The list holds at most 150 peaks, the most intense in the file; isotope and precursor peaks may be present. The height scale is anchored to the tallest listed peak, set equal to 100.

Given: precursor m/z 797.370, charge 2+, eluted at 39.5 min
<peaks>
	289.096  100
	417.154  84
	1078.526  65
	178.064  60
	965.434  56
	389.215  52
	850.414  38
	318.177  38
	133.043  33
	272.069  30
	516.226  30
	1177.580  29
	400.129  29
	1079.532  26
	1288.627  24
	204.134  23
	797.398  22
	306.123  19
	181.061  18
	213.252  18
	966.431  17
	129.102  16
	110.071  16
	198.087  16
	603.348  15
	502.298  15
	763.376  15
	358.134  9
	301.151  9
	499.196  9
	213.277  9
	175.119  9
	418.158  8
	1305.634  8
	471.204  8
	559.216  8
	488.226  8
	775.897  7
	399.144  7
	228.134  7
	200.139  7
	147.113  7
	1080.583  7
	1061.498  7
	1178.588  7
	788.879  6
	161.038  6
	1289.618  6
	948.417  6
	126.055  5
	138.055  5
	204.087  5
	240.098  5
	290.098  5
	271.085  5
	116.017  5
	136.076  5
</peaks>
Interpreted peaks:
147.113 y1 +K
204.134 y2 +G
318.177 y3 +N
389.215 y4 +A
502.298 y5 +I
603.348 y6 +T
763.376 y7 +C(+57.02)
850.414 y8 +S
965.434 y9 +D
1078.526 y10 +I
1177.580 y11 +V
1305.634 y12 +Q
289.096 b2 +C(+57.02)Q
417.154 b3 +Q
516.226 b4 +V
129.102 y1-H2O
301.151 y3-NH3
948.417 y9-NH3
1061.498 y10-NH3
1288.627 y12-NH3
271.085 b2-H2O
272.069 b2-NH3
399.144 b3-H2O
400.129 b3-NH3
499.196 b4-NH3
133.043 a1
488.226 a4
200.139 QV-CO internal
228.134 QV internal
290.098 b2 iso1
418.158 b3 iso1
966.431 y9 iso1
1079.532 y10 iso1
1178.588 y11 iso1
Putative peptide: C(+57.02)QQVIDSC(+57.02)TIANGK
Posterior probability: 99%
Modified residues: carbamidomethylation on C1 and carbamidomethylation on C8; Molecular formula: C63H108N20O24S2; Monoisotopic mass: 1592.7287 Da; Share of listed intensity explained: 75%; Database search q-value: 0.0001; Residues the ladder does not order: C1-Q2

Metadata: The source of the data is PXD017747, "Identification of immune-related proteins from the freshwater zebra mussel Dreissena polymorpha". Sample: Dreissena polymorpha. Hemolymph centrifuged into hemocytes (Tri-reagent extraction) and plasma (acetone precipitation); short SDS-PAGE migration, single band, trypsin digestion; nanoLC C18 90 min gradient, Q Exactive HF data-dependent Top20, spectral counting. Digestion protease: trypsin. Spectra from Q Exactive HF.